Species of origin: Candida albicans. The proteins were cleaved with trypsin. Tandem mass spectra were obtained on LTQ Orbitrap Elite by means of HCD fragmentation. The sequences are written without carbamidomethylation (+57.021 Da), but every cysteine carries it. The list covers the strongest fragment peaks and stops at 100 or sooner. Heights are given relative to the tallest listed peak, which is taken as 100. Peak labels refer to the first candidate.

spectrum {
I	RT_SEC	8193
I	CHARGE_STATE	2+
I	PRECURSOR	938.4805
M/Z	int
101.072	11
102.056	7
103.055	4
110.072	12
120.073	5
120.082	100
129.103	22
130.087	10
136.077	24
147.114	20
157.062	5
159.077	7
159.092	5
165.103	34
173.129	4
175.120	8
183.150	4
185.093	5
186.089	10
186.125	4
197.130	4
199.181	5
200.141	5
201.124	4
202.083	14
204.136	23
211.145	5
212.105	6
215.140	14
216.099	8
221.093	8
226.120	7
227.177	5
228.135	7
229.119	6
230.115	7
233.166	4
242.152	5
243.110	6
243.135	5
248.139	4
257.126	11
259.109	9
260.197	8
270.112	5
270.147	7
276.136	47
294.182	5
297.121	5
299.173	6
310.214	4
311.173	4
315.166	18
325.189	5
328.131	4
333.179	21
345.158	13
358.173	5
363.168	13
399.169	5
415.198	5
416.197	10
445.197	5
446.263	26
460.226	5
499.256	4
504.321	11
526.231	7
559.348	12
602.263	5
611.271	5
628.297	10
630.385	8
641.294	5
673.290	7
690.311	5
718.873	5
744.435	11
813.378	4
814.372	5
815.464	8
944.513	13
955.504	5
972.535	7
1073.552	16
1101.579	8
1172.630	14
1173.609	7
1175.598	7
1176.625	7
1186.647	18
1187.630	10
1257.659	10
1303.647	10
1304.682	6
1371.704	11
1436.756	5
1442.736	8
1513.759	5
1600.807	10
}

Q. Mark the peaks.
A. 101.072 (immonium Q) | 102.056 (immonium E) | 120.082 (immonium F) | 129.103 (y1-H2O+) | 130.087 (y1-NH3+) | 147.114 (y1+) | 159.077 (int(SA)) | 186.089 (int(AN)) | 186.125 (y2-H2O+) | 199.181 (int(II-CO)) | 204.136 (y2+) | 212.105 (int(SAA-H2O)) | 215.140 (int(LE-CO)) | 216.099 (int(QS)) | 227.177 (int(II)) | 230.115 (int(SAA)) | 243.135 (int(LE)) | 248.139 (a2+) | 257.126 (int(AAN)) | 259.109 (b2-NH3+) | 276.136 (b2+) | 299.173 (int(NAL)) | 315.166 (y3-H2O+) | 333.179 (y3+) | 345.158 (b3-H2O+) | 358.173 (int(QSAA)) | 363.168 (b3+) | 416.197 (b4-H2O+) | 446.263 (y4+) | 559.348 (y5+) | 602.263 (b6-NH3+) | 630.385 (y6+) | 673.290 (b7-NH3+) | 690.311 (b7+) | 744.435 (y7+) | 815.464 (y8+) | 944.513 (y9+) | 1073.552 (y10+) | 1186.647 (y11+) | 1257.659 (y12+) | 1371.704 (y13+) | 1442.736 (y14+) | 1600.807 (y16+)

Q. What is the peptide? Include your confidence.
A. FQSAANALEEANAIIEGK (confident, 99%)

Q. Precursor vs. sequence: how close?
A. The calculated m/z comes out at 938.4760, for an error of +4.8 ppm.

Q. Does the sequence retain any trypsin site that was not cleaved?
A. No.

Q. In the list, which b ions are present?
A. b2, b3 and b7.

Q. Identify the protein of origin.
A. Nucleolar protein 58 (NOP58, Q59S06), residues 50 to 67.